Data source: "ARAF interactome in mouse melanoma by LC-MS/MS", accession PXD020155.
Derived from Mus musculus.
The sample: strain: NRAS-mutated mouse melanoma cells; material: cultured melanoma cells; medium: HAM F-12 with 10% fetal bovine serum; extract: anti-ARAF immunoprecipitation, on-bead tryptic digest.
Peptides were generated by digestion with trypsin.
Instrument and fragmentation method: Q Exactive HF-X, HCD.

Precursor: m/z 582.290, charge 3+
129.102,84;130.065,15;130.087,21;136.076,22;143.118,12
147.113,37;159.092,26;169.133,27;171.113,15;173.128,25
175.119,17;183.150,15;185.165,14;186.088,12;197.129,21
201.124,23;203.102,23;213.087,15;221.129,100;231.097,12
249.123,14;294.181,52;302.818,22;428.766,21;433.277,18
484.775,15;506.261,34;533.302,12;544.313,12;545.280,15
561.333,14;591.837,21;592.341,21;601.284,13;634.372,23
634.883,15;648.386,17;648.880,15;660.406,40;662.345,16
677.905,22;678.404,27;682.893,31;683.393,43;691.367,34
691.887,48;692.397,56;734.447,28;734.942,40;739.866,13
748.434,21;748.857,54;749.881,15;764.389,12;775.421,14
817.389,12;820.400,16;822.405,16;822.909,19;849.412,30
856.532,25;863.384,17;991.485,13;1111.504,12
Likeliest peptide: TFDIRTDFDKPDFK 99%
Mods: none
Molecular formula: C80H117N19O25
Backbone bonds with an ion: 7 of 13
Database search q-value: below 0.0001
Protein match: S1 RNA-binding domain-containing protein 1 (Srbd1, Q497V5)
Protein positions: 881-894
Protein's organism: Mus musculus
Precursor neutral mass: 1743.848 Da
Residues the ladder does not order: D3-D7, F8-D9, P11-D12
Peak labels:
129.102,84 (y1-H2O);130.065,15 (?);130.087,21 (y1-NH3);136.076,22 (?);143.118,12 (?)
147.113,37 (y1);159.092,26 (?);169.133,27 (?);171.113,15 (?);173.128,25 (?)
175.119,17 (?);183.150,15 (?);185.165,14 (?);186.088,12 (?);197.129,21 (?)
201.124,23 (?);203.102,23 (?);213.087,15 (?);221.129,100 (a2);231.097,12 (?)
249.123,14 (b2);294.181,52 (y2);302.818,22 (?);428.766,21 (?);433.277,18 (?)
484.775,15 (?);506.261,34 (y4);533.302,12 (?);544.313,12 (?);545.280,15 (?)
561.333,14 (?);591.837,21 (?);592.341,21 (?);601.284,13 (?);634.372,23 (?)
634.883,15 (?);648.386,17 (?);648.880,15 (?);660.406,40 (?);662.345,16 (?)
677.905,22 (?);678.404,27 (?);682.893,31 (?);683.393,43 (?);691.367,34 (?)
691.887,48 (?);692.397,56 (?);734.447,28 (?);734.942,40 (?);739.866,13 (y12-H2O++)
748.434,21 (?);748.857,54 (?);749.881,15 (?);764.389,12 (?);775.421,14 (?)
817.389,12 (?);820.400,16 (?);822.405,16 (y13++);822.909,19 (y13++ 13C);849.412,30 (b7)
856.532,25 (?);863.384,17 (?);991.485,13 (?);1111.504,12 (b9)